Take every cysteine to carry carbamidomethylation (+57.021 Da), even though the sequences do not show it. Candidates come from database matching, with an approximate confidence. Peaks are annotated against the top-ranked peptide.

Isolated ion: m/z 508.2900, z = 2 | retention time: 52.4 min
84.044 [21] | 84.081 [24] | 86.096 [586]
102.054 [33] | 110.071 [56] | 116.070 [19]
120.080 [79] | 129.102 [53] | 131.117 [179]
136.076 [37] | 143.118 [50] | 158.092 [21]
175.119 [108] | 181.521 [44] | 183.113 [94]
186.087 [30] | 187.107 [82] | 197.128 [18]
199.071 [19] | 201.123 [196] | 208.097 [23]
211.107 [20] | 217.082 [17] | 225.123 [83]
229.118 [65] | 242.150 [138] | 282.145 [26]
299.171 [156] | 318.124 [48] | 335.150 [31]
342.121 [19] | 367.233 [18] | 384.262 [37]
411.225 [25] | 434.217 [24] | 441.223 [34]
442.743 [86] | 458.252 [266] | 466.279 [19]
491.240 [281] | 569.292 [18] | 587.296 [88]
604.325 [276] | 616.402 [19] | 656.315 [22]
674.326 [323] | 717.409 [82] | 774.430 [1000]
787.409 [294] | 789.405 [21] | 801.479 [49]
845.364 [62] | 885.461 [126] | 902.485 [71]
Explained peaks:
  84.044 immonium Q-NH3
  86.096 immonium L/I
  158.092 y1-NH3
  175.119 y1
  186.087 QG internal
  225.123 b2-NH3
  242.150 b2
  282.145 b3-NH3
  299.171 b3
  318.124 y2-NH3
  335.150 y2
  434.217 y3
  491.240 y4
  587.296 y5-NH3
  604.325 y5
  717.409 y6
  774.430 y7
  885.461 y8-NH3
  902.485 y8
Assignment: LQGLLGVCR (99%)
Precursor error: +1.0 ppm | Share of listed intensity explained: 57% | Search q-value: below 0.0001 | From protein: Carrier superfamily protein (TGME49_208560, S8FC35) | Species: Toxoplasma gondii | Precursor neutral mass: 1014.565 Da | Order taken from the database: none

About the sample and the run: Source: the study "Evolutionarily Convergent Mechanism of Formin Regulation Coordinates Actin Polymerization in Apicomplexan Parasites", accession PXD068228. Species of origin: Toxoplasma gondii ME49. Conditions of this sample: strain: ME49; extract: in-gel tryptic digest. Peptides were produced with trypsin as the protease. Instrument used: Orbitrap Eclipse.